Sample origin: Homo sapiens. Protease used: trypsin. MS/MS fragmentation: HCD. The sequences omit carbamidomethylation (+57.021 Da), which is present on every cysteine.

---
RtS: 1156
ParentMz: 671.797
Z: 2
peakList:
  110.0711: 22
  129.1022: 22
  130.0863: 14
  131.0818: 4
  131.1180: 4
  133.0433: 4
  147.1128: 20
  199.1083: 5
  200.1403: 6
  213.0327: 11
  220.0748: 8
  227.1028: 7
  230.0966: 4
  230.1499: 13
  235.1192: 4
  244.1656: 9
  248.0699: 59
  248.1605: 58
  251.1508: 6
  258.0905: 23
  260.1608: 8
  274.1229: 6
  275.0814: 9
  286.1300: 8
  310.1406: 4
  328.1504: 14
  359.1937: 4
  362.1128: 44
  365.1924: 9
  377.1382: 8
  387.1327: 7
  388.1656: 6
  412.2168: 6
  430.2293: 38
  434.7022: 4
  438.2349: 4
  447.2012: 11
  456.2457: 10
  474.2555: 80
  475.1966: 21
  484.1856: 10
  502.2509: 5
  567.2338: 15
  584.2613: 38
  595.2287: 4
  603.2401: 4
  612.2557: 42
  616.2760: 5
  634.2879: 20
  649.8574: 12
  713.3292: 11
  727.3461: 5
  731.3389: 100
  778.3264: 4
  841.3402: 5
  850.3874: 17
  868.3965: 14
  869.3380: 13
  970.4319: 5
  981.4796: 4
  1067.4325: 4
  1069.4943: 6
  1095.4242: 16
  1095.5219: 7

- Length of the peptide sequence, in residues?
  Peptide length = 11 residues.

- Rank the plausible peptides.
  SCNLHPCPETK
Confidence: near certain

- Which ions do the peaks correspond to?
  imm(H) 110.0711
y1-H2O 129.1022
y1-NH3 130.0863
imm(C(cam)) 133.0433
y1 147.1128
int(PE-CO) 199.1083
a2 220.0748
int(PE) 227.1028
int(PC-CO) 230.0966
y2-H2O 230.1499
int(HP) 235.1192
b2 248.0699
y2 248.1605
int(LH) 251.1508
int(PC) 258.0905
int(CN) 275.0814
int(PET-H2O) 310.1406
int(PET) 328.1504
y3-H2O 359.1937
b3 362.1128
int(NLH) 365.1924
int(CPE) 387.1327
int(CNL) 388.1656
y7^2 434.7022
a4 447.2012
y4-H2O 456.2457
y4 474.2555
b4 475.1966
int(PCPE) 484.1856
a5 584.2613
b5-NH3 595.2287
b5 612.2557
y5-H2O 616.2760
y5 634.2879
y6-H2O 713.3292
y6 731.3389
a7 841.3402
y7-H2O 850.3874
y7 868.3965
b7 869.3380
y8 981.4796
a9 1067.4325
b9 1095.4242
y9 1095.5219

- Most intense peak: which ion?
  Peak m/z 731.3389 -> y6: the last 6 residues (PCPETK), charge 1+.

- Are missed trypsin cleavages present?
  No, none.